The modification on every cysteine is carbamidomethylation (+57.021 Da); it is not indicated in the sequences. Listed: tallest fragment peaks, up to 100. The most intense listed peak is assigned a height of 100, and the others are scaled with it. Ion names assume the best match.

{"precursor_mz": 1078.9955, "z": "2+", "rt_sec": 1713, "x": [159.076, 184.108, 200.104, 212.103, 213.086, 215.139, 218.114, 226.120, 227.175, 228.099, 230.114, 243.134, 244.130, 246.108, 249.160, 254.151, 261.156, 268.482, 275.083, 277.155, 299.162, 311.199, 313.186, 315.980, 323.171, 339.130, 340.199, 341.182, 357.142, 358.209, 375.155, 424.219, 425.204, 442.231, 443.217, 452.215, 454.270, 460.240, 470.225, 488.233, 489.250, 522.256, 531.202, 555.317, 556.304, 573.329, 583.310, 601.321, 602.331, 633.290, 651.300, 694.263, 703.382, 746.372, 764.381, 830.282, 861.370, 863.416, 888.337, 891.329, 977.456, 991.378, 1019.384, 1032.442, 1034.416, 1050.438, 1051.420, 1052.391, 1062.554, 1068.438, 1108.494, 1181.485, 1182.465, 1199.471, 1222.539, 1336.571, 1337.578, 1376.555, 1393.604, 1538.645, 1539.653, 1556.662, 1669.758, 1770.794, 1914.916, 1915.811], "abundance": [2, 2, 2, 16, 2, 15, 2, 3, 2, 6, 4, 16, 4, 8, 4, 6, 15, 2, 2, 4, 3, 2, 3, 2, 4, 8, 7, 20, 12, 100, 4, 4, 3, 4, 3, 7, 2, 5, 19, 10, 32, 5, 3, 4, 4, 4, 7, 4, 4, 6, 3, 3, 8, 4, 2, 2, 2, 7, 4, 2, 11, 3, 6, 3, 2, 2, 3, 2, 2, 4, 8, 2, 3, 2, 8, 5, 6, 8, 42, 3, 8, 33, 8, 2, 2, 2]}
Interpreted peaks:
mz,ion
159.076,internal GT
184.108,internal PN-CO
212.103,internal PN
215.139,a2
228.099,internal SGT-H2O
243.134,b2
244.130,y2-NH3
246.108,internal SGT
249.160,internal LY-CO
261.156,y2
275.083,internal NC
277.155,internal LY
340.199,y3-H2O
341.182,y3-NH3
358.209,y3
460.240,a5
470.225,b5-H2O
488.233,b5
489.250,y4
573.329,a6
583.310,b6-H2O
601.321,b6
602.331,y5
703.382,y6
746.372,b7-H2O
764.381,b7
863.416,y7
977.456,y8
1108.494,y9
1222.539,y10
1336.571,y11
1337.578,y11 iso1
1393.604,y12
1538.645,b14-NH3
1539.653,y13-NH3
1556.662,y13
1669.758,y14
1770.794,y15
Match: IESGTLYGNNMNCTLMPNK
Chance of being right: 99%
Mods: only the fixed ones; Chemical formula: C89H145N25O31S3; Precursor error: +3.0 ppm; Intensity explained: 73%; Cleavages seen: 15 of 18; Measured neutral mass: 2155.976 Da; Stretches of unproven order: I1-E2, S3-G4, N18-K19

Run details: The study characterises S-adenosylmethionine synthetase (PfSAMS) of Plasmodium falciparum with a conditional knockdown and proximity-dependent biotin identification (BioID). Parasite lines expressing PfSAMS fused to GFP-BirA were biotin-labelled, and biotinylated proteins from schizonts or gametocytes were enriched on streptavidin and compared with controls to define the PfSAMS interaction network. Sample conditions: organism: Plasmodium falciparum; strain: NF54; extract: streptavidin pull-down of biotinylated proteins; method: nanoLC-MS/MS Orbitrap Exploris 480 DDA positive mode. The digestion used trypsin. These are HCD spectra.